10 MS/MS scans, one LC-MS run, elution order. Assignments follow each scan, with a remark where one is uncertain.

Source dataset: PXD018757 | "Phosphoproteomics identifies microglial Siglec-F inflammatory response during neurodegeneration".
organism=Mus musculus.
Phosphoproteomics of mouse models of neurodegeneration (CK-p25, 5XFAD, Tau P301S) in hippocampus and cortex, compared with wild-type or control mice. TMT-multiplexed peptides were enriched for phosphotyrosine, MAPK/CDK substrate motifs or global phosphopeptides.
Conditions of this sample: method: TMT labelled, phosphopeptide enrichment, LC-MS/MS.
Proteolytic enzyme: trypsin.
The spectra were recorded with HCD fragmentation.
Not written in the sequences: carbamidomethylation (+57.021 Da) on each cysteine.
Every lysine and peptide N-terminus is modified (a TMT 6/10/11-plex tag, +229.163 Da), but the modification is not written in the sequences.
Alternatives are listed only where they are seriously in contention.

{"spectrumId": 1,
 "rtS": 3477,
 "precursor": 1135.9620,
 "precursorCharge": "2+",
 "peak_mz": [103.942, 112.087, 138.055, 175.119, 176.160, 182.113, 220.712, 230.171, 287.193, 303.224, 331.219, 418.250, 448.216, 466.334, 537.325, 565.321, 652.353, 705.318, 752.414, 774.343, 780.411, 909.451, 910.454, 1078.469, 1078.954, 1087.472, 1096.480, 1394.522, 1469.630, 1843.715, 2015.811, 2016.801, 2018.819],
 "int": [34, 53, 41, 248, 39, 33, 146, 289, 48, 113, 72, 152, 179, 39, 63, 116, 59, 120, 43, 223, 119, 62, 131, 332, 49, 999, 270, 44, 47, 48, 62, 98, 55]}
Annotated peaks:
175.119: y1 +R
448.216: y4 +GSE
705.318: y7 +AGE
331.219: b1 +T
418.250: b2 +S
565.321: b3 +F
652.353: b4 +S
780.411: b5 +Q
909.451: b6 +E
774.343: y8-H3PO4
303.224: a1
537.325: a3
752.414: a5
112.087: R-NH3 immonium
230.171: cleaved tag
Putative peptide: TSFSQEQSCDS(+79.97)AGEGSER (strong, 95%)
Share of listed intensity explained: 43%

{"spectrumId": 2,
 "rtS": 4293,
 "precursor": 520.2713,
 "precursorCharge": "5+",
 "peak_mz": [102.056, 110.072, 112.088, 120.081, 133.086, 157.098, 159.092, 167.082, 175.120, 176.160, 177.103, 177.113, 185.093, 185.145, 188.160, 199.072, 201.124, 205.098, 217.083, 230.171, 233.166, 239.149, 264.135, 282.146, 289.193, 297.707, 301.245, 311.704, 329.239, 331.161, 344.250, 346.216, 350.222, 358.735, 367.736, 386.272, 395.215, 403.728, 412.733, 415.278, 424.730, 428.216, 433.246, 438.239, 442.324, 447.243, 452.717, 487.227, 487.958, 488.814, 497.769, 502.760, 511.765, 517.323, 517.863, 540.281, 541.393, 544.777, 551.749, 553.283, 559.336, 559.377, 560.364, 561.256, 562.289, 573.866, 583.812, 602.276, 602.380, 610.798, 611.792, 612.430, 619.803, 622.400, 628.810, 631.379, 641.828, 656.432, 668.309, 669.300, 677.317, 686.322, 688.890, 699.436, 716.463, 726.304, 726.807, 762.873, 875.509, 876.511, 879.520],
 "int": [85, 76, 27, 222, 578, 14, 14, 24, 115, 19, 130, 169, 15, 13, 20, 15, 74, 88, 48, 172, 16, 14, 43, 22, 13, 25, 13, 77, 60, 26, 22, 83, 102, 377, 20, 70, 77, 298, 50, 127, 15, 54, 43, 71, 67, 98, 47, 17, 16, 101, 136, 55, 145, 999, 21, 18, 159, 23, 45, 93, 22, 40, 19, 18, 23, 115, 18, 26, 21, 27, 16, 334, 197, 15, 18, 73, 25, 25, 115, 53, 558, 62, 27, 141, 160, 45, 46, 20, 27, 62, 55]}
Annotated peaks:
175.120: y1 +R
716.463: y4 +PSK
358.735: y4++
415.278: y5++ +I
488.814: y6++ +F
517.323: y7++ +G
573.866: y8++ +I
631.379: y9++ +D
688.890: y10++ +D
386.272: b1 +R
622.400: b3 +VH
311.704: b3++
452.717: b5++ +S(+79.97)D
331.161: b6+++ +S
726.304: b10++
602.380: y3-NH3
699.436: y4-NH3
350.222: y4-NH3++
346.216: b4-H3PO4++
403.728: b5-H3PO4++
447.243: b6-H3PO4++
487.227: b6-H2O++
511.765: b7-H3PO4++
551.749: b7-H2O++
562.289: b8-H3PO4++
602.276: b8-H2O++
619.803: b9-H3PO4++
677.317: b10-H3PO4++
157.098: internal PS-CO
167.082: internal PS-H2O
177.103: internal GF-CO
185.093: internal PS
199.072: internal SE-H2O
205.098: internal GF
217.083: internal SE
102.056: E immonium
110.072: H immonium
112.088: R-NH3 immonium
120.081: F immonium
230.171: cleaved tag
726.807: b10++ iso1
Putative peptide: RVHS(+79.97)DSETDDIGFIPSKR (very strong, 98%)
Share of listed intensity explained: 63%

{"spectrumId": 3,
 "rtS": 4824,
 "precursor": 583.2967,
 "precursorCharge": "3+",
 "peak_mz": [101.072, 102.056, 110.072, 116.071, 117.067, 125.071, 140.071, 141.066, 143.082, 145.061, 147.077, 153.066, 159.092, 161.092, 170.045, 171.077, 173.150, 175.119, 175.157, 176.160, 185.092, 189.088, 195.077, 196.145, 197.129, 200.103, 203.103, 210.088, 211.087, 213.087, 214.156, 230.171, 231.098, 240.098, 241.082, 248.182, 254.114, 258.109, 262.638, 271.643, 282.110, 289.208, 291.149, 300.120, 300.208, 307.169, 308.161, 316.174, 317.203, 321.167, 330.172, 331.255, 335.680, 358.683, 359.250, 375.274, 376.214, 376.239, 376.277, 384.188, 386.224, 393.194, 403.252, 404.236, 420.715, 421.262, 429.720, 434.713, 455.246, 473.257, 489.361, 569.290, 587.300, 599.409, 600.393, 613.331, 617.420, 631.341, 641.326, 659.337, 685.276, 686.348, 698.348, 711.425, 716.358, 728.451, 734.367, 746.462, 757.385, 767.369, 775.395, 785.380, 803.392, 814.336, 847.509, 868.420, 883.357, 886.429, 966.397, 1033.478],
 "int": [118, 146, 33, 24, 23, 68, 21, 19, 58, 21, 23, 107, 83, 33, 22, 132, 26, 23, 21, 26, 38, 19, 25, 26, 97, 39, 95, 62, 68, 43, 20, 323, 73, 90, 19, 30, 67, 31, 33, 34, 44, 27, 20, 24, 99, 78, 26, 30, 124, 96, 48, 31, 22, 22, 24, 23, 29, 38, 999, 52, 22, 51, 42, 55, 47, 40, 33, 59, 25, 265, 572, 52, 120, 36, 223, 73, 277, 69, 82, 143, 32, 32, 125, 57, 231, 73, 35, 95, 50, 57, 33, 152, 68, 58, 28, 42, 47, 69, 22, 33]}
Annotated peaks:
376.277: y1 +K
489.361: y2 +L
617.420: y3 +Q
746.462: y4 +E
847.509: y5 +T
317.203: b1 +S
404.236: b2 +S
814.336: b5 +S(+79.97)WG
359.250: y1-NH3
599.409: y3-H2O
600.393: y3-NH3
728.451: y4-H2O
386.224: b2-H2O
473.257: b3-H3PO4
659.337: b4-H3PO4
716.358: b5-H3PO4
803.392: b6-H3PO4
883.357: b6-H2O
1033.478: b8-H3PO4
289.208: a1
376.239: a2
117.067: internal GS-CO
145.061: internal GS
161.092: internal ST-CO
171.077: internal ST-H2O
189.088: internal ST
203.103: internal TE-CO
213.087: internal TE-H2O
231.098: internal TE
240.098: internal EQ-H2O
258.109: internal EQ
101.072: Q immonium
102.056: E immonium
159.092: W immonium
230.171: cleaved tag
Putative peptide: SSS(+79.97)WGSTEQLK (strong, 95%)
Share of listed intensity explained: 60%

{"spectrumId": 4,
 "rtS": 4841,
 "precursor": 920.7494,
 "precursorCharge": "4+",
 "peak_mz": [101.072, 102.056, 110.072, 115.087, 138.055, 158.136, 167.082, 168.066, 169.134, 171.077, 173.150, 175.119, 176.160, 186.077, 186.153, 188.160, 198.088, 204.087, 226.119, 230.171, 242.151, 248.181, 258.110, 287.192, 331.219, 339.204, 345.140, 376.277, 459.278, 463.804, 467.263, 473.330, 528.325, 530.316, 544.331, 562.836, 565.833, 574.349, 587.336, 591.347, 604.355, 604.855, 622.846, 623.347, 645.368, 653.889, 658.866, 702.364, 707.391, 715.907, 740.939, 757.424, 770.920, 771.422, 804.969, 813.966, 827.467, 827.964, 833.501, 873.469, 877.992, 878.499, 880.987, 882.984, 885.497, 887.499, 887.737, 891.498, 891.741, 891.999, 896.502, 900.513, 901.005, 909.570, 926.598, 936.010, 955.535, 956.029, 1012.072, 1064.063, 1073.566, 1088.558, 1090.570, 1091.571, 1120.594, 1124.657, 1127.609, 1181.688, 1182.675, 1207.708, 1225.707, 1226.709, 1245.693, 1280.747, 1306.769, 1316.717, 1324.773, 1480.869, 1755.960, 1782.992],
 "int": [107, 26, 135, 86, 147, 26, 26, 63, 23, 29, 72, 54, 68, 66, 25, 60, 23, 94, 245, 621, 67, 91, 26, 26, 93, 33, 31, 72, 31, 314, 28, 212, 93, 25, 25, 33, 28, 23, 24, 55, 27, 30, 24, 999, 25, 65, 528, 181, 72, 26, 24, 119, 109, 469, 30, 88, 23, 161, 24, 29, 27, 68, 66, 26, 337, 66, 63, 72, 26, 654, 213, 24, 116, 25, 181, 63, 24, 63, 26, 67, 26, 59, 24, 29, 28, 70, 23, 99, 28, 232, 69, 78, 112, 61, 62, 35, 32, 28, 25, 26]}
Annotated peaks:
376.277: y1 +K
473.330: y2 +P
926.598: y6
463.804: y6++
528.325: y7++ +E
331.219: b1 +T
459.278: b2 +Q
587.336: b3 +Q
702.364: b4 +D
530.316: b5++ +K
565.833: b6++ +A
1245.693: b7 +D
623.347: b7++
1316.717: b8 +A
658.866: b8++
707.391: b9++ +P
771.422: b10++ +Q
827.964: b11++ +I
1782.992: b12 +Q
891.999: b12++
909.570: y6-NH3
1124.657: y8-H3PO4
562.836: y8-H3PO4++
1225.707: y9-H3PO4
1324.773: y10-H3PO4
900.513: y15-H3PO4++
882.984: b12-H2O++
1064.063: b16-H2O++
1120.594: b17-H2O++
226.119: internal PQ
242.151: internal QI
258.110: internal ADA
339.204: internal PQI
467.263: internal PQIQ
544.331: internal DKA
101.072: Q immonium
102.056: E immonium
230.171: cleaved tag
1226.709: y9-H3PO4 iso1
Putative peptide: TQQDKADAPQIQSSTSLVTS(+79.97)EPVTRPK (strong, 85%)
Share of listed intensity explained: 61%

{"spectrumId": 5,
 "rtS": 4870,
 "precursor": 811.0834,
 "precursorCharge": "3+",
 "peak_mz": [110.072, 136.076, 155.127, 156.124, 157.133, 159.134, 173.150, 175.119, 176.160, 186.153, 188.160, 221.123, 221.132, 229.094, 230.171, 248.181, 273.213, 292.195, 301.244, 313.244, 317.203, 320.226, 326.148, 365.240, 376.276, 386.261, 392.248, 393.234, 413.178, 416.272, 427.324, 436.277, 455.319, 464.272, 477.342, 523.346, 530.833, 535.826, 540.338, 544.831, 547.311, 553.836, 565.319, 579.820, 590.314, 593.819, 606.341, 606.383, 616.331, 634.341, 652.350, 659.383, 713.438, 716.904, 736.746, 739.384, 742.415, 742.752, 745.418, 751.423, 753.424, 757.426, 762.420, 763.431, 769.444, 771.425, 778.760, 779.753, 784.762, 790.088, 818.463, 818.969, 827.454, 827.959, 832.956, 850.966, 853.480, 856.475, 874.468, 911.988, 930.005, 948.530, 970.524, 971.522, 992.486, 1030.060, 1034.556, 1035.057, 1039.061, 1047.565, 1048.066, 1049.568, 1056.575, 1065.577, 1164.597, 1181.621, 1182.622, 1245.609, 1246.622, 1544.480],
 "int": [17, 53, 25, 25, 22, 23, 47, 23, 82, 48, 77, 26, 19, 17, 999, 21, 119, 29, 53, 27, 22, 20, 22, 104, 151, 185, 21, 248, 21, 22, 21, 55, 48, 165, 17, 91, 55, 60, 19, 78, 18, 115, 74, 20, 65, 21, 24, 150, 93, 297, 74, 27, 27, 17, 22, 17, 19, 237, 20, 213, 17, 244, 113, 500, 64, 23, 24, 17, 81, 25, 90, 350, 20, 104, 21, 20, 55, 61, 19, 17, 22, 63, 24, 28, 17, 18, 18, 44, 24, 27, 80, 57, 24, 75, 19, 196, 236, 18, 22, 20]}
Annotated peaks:
376.276: y1 +K
523.346: y2 +F
393.234: b1 +Y
464.272: b2 +A
565.319: b3 +T
652.350: b4 +S
553.836: b6++ +PK
659.383: b8++ +PN
606.383: y3-CH4SO
769.444: y4-CH4SO
547.311: b3-H2O
634.341: b4-H2O
544.831: b6-H2O++
365.240: a1
436.277: a2
326.148: internal PNN
136.076: Y immonium
230.171: cleaved tag
Putative peptide: YATSPKPNNS(+79.97)YM(+15.99)FK (weak, 45%); YATSPKPNNSY(+79.97)M(+15.99)FK (very weak, 30%); YATS(+79.97)PKPNNSYM(+15.99)FK (very weak, 20%)
The fragments leave the site open.

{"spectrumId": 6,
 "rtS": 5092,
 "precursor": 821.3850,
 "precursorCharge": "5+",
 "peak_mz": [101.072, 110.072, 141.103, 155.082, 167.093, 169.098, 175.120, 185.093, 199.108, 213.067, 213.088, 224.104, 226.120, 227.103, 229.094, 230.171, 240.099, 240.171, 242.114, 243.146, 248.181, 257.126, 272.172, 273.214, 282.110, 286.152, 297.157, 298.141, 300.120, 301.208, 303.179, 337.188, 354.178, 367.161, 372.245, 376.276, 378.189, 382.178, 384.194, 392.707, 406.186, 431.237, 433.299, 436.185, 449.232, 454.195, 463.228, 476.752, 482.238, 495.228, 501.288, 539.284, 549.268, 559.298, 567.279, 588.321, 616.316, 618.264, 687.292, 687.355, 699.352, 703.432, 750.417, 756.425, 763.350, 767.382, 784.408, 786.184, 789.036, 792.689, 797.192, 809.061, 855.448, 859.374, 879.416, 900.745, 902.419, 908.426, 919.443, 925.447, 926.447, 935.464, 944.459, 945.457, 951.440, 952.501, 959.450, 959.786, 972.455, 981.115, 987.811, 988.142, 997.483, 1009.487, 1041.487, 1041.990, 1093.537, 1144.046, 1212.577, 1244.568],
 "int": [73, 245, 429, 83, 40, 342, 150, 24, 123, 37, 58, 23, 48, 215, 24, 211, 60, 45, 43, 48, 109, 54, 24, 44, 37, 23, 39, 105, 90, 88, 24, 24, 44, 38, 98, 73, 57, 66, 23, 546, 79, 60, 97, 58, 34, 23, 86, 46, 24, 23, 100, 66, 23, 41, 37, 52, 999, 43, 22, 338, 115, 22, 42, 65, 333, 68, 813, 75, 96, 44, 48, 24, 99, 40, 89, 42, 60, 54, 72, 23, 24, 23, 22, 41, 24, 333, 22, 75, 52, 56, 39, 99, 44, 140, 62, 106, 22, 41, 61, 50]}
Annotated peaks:
175.120: y1 +R
303.179: y2 +Q
431.237: y3 +Q
559.298: y4 +Q
687.355: y6 +AG
784.408: y7 +P
392.707: y7++
855.448: y8 +A
952.501: y9 +P
476.752: y9++
301.208: b1 +A
372.245: b2 +A
501.288: b3 +E
616.316: b4 +D
763.350: b5 +M(+15.99)
951.440: b15++
286.152: y2-NH3
767.382: y7-NH3
384.194: y7-NH3++
935.464: y9-NH3
699.352: b5-CH4SO
925.447: b7-CH4SO
1041.487: b17-H2O++
1041.990: b17-NH3++
273.214: a1
588.321: a4
141.103: internal AP-CO
155.082: internal PG
169.098: internal AP
185.093: internal PD-CO
199.108: internal PT
213.088: internal PD
226.120: internal PAG
227.103: internal PE
257.126: internal QQ
297.157: internal APAG
298.141: internal PEA
337.188: internal PAPA
354.178: internal PAGQ
406.186: internal PGGGH
482.238: internal PAGQQ
101.072: Q immonium
110.072: H immonium
230.171: cleaved tag
926.447: b7-CH4SO iso1
Putative peptide: AAEDM(+15.99)PEAEQDLERAPTPGGGHPDS(+79.97)PGLPAPAGQQQR (weak, 50%); AAEDM(+15.99)PEAEQDLERAPT(+79.97)PGGGHPDSPGLPAPAGQQQR (very weak, 35%)
The fragments leave the site open.

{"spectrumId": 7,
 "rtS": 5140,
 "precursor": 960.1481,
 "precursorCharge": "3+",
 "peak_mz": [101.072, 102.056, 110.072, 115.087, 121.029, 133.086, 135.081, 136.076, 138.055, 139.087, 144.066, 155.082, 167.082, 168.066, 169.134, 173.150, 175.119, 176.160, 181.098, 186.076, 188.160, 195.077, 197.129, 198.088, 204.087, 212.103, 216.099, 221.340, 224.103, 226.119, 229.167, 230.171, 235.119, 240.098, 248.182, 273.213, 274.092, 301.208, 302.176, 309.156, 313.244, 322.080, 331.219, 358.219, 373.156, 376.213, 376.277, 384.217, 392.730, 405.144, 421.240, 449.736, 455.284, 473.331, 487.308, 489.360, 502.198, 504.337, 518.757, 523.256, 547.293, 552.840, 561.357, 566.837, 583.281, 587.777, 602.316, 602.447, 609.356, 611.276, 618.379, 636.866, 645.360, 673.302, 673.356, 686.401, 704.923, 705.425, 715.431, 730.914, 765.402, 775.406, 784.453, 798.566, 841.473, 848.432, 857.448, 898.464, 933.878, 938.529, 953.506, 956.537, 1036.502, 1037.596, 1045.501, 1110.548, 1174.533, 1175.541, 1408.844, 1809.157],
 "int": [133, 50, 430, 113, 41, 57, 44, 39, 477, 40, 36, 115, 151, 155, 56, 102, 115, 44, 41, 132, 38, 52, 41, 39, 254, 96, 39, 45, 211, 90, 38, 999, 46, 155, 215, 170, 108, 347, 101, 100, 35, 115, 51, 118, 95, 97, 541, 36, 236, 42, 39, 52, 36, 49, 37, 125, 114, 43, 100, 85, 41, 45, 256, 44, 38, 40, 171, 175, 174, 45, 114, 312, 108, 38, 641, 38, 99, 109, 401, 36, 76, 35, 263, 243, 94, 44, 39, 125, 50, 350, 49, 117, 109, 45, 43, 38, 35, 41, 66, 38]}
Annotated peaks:
376.277: y1 +K
504.337: y2 +Q
561.357: y3 +G
618.379: y4 +G
715.431: y5 +P
358.219: y5++
1036.502: y8 +PGS(+79.97)
518.757: y8++
301.208: b1 +A
455.284: b3 +PG
602.316: b4 +M(+15.99)
673.356: b5 +A
898.464: b7 +PQ
1045.501: b8 +M(+15.99)
1174.533: b9 +E
487.308: y2-NH3
784.453: y6-H3PO4
392.730: y6-H3PO4++
841.473: y7-H3PO4
421.240: y7-H3PO4++
938.529: y8-H3PO4
1037.596: y9-H3PO4
609.356: b5-CH4SO
1110.548: b9-CH4SO
273.213: a1
645.360: a5
212.103: internal PGG
322.080: internal PGS(+79.97)
373.156: internal PQM(+15.99)
405.144: internal QM(+15.99)E
502.198: internal PQM(+15.99)E
101.072: Q immonium
102.056: E immonium
230.171: cleaved tag
1175.541: b9 iso1
Putative peptide: APGM(+15.99)APQM(+15.99)EQQSLLVPGS(+79.97)PGGQK (very strong, 99%)
Share of listed intensity explained: 51%

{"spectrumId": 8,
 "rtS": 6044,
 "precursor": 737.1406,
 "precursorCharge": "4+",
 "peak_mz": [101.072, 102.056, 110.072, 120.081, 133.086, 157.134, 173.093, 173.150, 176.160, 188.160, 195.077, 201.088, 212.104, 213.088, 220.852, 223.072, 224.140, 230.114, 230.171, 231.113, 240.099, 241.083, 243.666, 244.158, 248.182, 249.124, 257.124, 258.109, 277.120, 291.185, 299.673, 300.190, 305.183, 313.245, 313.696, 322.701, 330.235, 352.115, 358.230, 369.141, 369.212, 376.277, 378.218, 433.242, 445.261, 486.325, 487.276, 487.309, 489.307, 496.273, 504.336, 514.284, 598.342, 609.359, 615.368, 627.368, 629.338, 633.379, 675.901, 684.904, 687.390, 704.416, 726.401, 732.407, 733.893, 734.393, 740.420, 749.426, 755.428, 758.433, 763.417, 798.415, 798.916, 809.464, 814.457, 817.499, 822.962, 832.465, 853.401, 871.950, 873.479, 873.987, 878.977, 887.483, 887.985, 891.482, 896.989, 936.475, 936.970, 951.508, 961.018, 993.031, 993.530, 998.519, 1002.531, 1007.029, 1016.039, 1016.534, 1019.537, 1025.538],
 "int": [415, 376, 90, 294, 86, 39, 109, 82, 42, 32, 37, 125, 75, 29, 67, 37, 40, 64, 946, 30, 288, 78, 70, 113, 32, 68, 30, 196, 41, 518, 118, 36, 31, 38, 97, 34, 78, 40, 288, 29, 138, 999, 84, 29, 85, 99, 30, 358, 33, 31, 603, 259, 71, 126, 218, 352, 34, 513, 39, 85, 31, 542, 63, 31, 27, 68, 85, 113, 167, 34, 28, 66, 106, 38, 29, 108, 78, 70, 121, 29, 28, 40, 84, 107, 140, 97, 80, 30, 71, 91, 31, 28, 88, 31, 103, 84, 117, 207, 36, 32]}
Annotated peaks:
376.277: y1 +K
504.336: y2 +Q
633.379: y3 +E
704.416: y4 +A
817.499: y5 +L
358.230: b1 +Q
445.261: b2 +S
853.401: b5 +S(+79.97)LQ
733.893: b8++ +QQK
798.415: b9++ +E
871.950: b10++ +F
936.475: b11++ +E
486.325: y2-H2O
487.309: y2-NH3
244.158: y2-NH3++
615.368: y3-H2O
687.390: y4-NH3
514.284: b3-H3PO4
627.368: b4-H3PO4
755.428: b5-H3PO4
684.904: b8-H3PO4++
749.426: b9-H3PO4++
822.962: b10-H3PO4++
887.483: b11-H3PO4++
951.508: b12-H3PO4++
1016.039: b13-H3PO4++
330.235: a1
173.093: internal AE-CO
201.088: internal AE
230.114: internal EQ-CO
240.099: internal EQ-H2O
249.124: internal EF-CO
257.124: internal QQ
258.109: internal EQ
277.120: internal EF
763.417: internal KEFE
101.072: Q immonium
102.056: E immonium
120.081: F immonium
230.171: cleaved tag
798.916: b9++ iso1
887.985: b11-H3PO4++ iso1
1016.534: b13-H3PO4++ iso1
Putative peptide: QSS(+79.97)LQQQKEFEQELAEQK (strong, 95%)
Share of listed intensity explained: 71%

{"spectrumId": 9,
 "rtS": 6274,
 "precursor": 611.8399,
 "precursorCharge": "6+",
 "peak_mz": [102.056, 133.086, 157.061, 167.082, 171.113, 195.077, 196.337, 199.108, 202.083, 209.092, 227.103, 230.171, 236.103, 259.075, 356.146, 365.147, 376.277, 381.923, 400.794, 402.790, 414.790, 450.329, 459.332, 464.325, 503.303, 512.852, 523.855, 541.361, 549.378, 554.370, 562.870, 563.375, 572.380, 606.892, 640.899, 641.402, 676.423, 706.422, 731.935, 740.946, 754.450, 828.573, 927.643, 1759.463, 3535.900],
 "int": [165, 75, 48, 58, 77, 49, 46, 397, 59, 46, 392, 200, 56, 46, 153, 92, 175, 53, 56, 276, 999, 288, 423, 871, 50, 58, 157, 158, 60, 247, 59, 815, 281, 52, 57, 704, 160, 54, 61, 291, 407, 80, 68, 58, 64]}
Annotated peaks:
376.277: y1 +K
402.790: y3++ +AK
459.332: y4++ +L
523.855: y5++ +E
572.380: y6++ +P
381.923: y6+++
828.573: b3 +KLQ
414.790: b3++
927.643: b4 +V
464.325: b4++
512.852: b5++ +P
563.375: b6++ +T
676.423: b8++ +PE
740.946: b9++ +E
606.892: y7-H3PO4++
554.370: b6-H2O++
731.935: b9-H2O++
171.113: internal PT-CO
199.108: internal PT
202.083: internal SN
209.092: internal PE-H2O
227.103: internal PE
356.146: internal PEE
102.056: E immonium
230.171: cleaved tag
Putative peptide: KLQVPTPEEM(+15.99)SNLTPESS(+79.97)PELAKK (strong, 85%); KLQVPTPEEM(+15.99)SNLT(+79.97)PESSPELAKK (very weak, 5%)
The fragments leave the site open.
Share of listed intensity explained: 73%

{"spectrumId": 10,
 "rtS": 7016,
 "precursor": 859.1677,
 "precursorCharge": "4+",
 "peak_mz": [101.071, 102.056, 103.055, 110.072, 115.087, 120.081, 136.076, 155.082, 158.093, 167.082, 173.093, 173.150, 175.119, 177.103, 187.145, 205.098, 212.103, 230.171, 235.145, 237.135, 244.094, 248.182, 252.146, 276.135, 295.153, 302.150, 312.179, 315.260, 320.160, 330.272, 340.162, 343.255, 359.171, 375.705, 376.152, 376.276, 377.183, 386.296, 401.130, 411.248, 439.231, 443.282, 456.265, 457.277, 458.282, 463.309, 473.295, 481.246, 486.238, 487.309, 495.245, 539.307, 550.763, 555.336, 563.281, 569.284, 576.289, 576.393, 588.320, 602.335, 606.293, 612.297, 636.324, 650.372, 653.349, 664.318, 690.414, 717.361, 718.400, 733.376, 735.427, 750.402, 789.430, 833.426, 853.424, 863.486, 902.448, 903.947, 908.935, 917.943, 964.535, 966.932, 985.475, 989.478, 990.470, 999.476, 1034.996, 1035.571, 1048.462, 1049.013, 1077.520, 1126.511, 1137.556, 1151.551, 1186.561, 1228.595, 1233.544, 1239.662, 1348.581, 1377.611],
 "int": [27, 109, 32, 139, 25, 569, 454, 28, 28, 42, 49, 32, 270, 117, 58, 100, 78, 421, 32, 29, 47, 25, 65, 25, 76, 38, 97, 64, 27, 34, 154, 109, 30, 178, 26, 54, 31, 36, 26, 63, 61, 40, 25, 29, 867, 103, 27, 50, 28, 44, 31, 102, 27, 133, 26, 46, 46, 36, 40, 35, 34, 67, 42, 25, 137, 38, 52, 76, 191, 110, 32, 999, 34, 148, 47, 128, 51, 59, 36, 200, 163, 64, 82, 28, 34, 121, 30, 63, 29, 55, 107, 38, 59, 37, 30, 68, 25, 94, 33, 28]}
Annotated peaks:
175.119: y1 +R
312.179: y2 +H
411.248: y3 +V
539.307: y4 +Q
653.349: y5 +N
750.402: y6 +P
375.705: y6++
863.486: y7 +L
964.535: y8 +T
1035.571: y9 +A
1239.662: y11 +GF
343.255: b1 +L
458.282: b2 +D
555.336: b3 +P
718.400: b4 +Y
833.426: b5 +D
966.932: b12++
1048.462: b13++ +Y
1126.511: b15++ +VG
158.093: y1-NH3
295.153: y2-NH3
636.324: y5-NH3
733.376: y6-NH3
902.448: b6-H3PO4
989.478: b7-H3PO4
1233.544: b9-H3PO4
1348.581: b10-H3PO4
853.424: b11-H3PO4++
917.943: b12-H3PO4++
999.476: b13-H3PO4++
1049.013: b14-H3PO4++
1077.520: b15-H3PO4++
315.260: a1
155.082: internal AT-H2O
173.093: internal AT
177.103: internal GF-CO
205.098: internal GF
212.103: internal PN
237.135: internal VH
276.135: internal GFA
320.160: internal YVG
340.162: internal PNQ
376.152: internal DPY
377.183: internal GFAT
439.231: internal PNQV
473.295: internal DK
487.309: internal KE
576.289: internal PNQVH
588.320: internal DDK
602.335: internal DKE
650.372: internal KEY
717.361: internal EDDK
101.071: Q immonium
102.056: E immonium
110.072: H immonium
120.081: F immonium
136.076: Y immonium
230.171: cleaved tag
Putative peptide: LDPYDS(+79.97)SEDDKEYVGFATLPNQVHR (moderate, 70%); LDPYDSS(+79.97)EDDKEYVGFATLPNQVHR (very weak, 25%)
The fragments leave the site open.